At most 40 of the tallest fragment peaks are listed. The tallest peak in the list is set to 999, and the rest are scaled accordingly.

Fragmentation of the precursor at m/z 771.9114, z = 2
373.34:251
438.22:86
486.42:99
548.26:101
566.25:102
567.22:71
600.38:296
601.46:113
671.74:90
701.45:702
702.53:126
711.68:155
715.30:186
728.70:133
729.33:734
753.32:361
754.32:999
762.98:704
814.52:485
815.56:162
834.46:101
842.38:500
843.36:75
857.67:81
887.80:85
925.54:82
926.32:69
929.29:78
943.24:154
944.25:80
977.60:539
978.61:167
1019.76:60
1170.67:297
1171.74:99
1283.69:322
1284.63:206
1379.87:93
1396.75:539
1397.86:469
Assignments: 729.33 b6; 762.98 parent-H2O^2+; 701.45 y6; 977.60 y8; 1396.75 b12; 842.38 b7; 814.52 y7; 1397.86 b12 13C; 1283.69 b11; 1170.67 b10; 600.38 y5; 373.34 y3; 1284.63 b11 13C; 978.61 y8 13C; 815.56 y7 13C; 702.53 y6 13C; 601.46 y5 13C; 566.25 b5; 548.26 b5-H2O; 1171.74 b10 13C; 486.42 y4; 438.22 b4; 843.36 b7 13C
First choice: (pyro)-QPNDQYLTNLLLK
Certainty: 99%
Other possibilities: none
Modified residues: cyclisation to pyroglutamate on the N-terminus; Monoisotopic mass: 1541.8090 Da; Share of listed intensity explained: 71%; Backbone bonds with an ion: 9 of 12; Order not fixed by the main ion series: Q1-D4

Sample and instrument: The biological source of the sample is Arabidopsis thaliana. Digest: trypsin. Acquisition was done on LTQ Orbitrap Velos. Expect fragment mass errors of up to 0.5 m/z.